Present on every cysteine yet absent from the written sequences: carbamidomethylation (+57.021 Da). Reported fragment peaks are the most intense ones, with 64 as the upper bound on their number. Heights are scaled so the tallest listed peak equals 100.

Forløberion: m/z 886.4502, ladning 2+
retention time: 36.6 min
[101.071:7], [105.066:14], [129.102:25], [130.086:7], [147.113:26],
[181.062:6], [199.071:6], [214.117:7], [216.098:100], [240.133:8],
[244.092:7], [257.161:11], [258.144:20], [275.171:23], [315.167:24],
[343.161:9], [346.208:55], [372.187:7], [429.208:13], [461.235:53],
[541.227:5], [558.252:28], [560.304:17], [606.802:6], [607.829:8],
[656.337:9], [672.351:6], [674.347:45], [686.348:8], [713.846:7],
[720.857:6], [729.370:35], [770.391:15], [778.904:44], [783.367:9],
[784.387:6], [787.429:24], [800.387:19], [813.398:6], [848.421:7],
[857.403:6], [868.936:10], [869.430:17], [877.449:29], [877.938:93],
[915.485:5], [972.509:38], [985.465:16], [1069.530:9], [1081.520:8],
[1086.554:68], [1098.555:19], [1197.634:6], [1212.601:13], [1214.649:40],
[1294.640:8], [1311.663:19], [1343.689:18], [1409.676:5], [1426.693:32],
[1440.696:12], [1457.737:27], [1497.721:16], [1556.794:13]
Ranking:
* SQVNEKNGQINVDAQK (0.99)
Modifications: none
Formula: C72H122N24O28
Calculated mass: 1770.8860 Da
Error: -0.1 ppm
Matched intensity: 93%
Backbone bonds with an ion: 14 of 15
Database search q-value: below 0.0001
Precursor neutral mass: 1770.886 Da
Order not fixed by the main ion series: S1-Q2
Fragment matches:
| m/z | ion |
|---|---|
| 101.07 | immonium Q |
| 129.10 | y1-H2O |
| 130.09 | y1-NH3 |
| 147.11 | y1 |
| 199.07 | b2-NH3 |
| 214.12 | int. VN |
| 216.10 | b2 |
| 244.09 | int. NE |
| 257.16 | y2-H2O |
| 258.14 | y2-NH3 |
| 275.17 | y2 |
| 315.17 | b3 |
| 343.16 | int. VNE |
| 346.21 | y3 |
| 372.19 | int. NEK |
| 429.21 | b4 |
| 461.24 | y4 |
| 541.23 | b5-NH3 |
| 558.25 | b5 |
| 560.30 | y5 |
| 606.80 | b11++ |
| 607.83 | y11++ |
| 656.34 | b12++ |
| 672.35 | y12++ |
| 674.35 | y6 |
| 686.35 | b6 |
| 713.85 | b13++ |
| 720.86 | y13-NH3++ |
| 729.37 | y13++ |
| 778.90 | y14++ |
| 783.37 | b7-NH3 |
| 787.43 | y7 |
| 800.39 | b7 |
| 813.40 | b15++ |
| 857.40 | b8 |
| 877.45 | prec-H2O++ |
| 877.94 | prec-NH3++ |
| 915.49 | y8 |
| 972.51 | y9 |
| 985.47 | b9 |
| 1069.53 | y10-NH3 |
| 1081.52 | b10-NH3 |
| 1086.55 | y10 |
| 1098.56 | b10 |
| 1212.60 | b11 |
| 1214.65 | y11 |
| 1294.64 | b12-NH3 |
| 1311.66 | b12 |
| 1343.69 | y12 |
| 1409.68 | b13-NH3 |
| 1426.69 | b13 |
| 1440.70 | y13-NH3 |
| 1457.74 | y13 |
| 1497.72 | b14 |
| 1556.79 | y14 |

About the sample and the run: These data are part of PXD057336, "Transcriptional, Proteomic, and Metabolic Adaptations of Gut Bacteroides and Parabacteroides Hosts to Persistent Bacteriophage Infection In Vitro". The proteins were cleaved with trypsin. Fragmentation: HCD; instrument: Orbitrap Exploris 480.